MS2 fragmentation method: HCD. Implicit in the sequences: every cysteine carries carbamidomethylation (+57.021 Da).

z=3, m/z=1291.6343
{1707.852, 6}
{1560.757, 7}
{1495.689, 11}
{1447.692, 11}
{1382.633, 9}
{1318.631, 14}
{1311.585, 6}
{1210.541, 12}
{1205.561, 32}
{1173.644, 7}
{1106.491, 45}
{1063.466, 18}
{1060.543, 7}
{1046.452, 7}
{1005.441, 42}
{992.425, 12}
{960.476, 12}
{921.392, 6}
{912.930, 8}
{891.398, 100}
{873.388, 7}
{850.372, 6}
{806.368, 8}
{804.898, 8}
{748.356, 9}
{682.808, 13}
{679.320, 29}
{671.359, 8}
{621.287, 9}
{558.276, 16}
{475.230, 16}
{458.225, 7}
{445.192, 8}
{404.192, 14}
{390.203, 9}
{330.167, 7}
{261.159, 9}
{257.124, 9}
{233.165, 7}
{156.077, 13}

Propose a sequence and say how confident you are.
ITQDYGQDAAFTAILDTLDIFLEIVTNPDGFAFTH
Assignment confidence: very strong
Lower-ranked matches: nothing close

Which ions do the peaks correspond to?
ion	m/z
y1	156.077
IF-CO internal	233.165
y2	257.124
IF internal	261.159
LDT internal	330.167
FLE internal	390.203
y3	404.192
DTLD internal	445.192
b4	458.225
y4	475.230
b5	621.287
y6	679.320
b7	806.368
y8-H2O	873.388
y8	891.398
b8	921.392
b9	992.425
y9	1005.441
b10-NH3	1046.452
b10	1063.466
y10	1106.491
y11	1205.561
b11	1210.541
b12	1311.585
y12	1318.631
b13	1382.633
y13	1447.692
b14	1495.689
y14	1560.757
y15	1707.852

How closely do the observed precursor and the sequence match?
Using the theoretical m/z of 1291.6350, one obtains an error of -0.6 ppm.

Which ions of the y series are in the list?
y1, y2, y3, y4, y6, y8, y9, y10, y11, y12, y13, y14 and y15.

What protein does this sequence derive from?
Carboxypeptidase A1 (CPA1, P15085), residues 196 to 230.